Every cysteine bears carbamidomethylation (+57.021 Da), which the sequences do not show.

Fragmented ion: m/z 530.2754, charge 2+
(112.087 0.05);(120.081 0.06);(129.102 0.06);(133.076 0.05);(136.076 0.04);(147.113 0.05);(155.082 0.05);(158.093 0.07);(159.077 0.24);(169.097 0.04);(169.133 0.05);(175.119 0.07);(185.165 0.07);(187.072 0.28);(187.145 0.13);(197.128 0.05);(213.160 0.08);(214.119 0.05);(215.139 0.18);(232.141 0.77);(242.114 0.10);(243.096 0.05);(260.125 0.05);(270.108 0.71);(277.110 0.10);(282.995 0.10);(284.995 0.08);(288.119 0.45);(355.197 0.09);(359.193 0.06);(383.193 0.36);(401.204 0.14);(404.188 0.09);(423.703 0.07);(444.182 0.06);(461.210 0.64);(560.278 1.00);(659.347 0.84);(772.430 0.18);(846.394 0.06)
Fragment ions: {"112.087": "imm R-NH3", "158.093": "y1-NH3", "159.077": "a2", "175.119": "y1", "185.165": "int(LV-CO)", "187.072": "b2", "187.145": "int(TL-CO)", "197.128": "int(TL-H2O)", "213.160": "int(LV)", "214.119": "int(VGG)", "215.139": "int(TL)", "232.141": "y2", "260.125": "a3", "270.108": "b3-H2O", "288.119": "b3", "383.193": "b4-H2O", "401.204": "b4", "404.188": "y4", "444.182": "y5-NH3", "461.210": "y5", "560.278": "y6", "659.347": "y7", "772.430": "y8"}
Top candidate: N[+0.9840]ATLVVGGDGR - very strong
PTMs: deamidation on N1 | Chemical formula: C43H74N14O17 | Calculated mass: 1058.5356 Da | Matched intensity: 86% | Bond coverage: 8 of 10 | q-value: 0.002 | Protein match: phosphoglucomutase (alpha-D-glucose-1,6-bisphosphate-dependent) (DASC09_050740, A0AAV5QSN5) | Residues: 55-65 | Order not fixed by the main ion series: N1-A2, G8-D9

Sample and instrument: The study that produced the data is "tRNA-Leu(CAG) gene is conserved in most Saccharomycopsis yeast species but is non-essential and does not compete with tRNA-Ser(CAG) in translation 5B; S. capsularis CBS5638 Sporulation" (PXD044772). Organism: Saccharomycopsis capsularis. Recorded for this sample: strain: CBS5638; material: cells; treatment: sporulation; time: 24 days; medium: YM agar. Proteins were proteolysed with trypsin. The instrument used was Q Exactive. Fragments with a clear isotope pattern were recalculated as singly charged ions.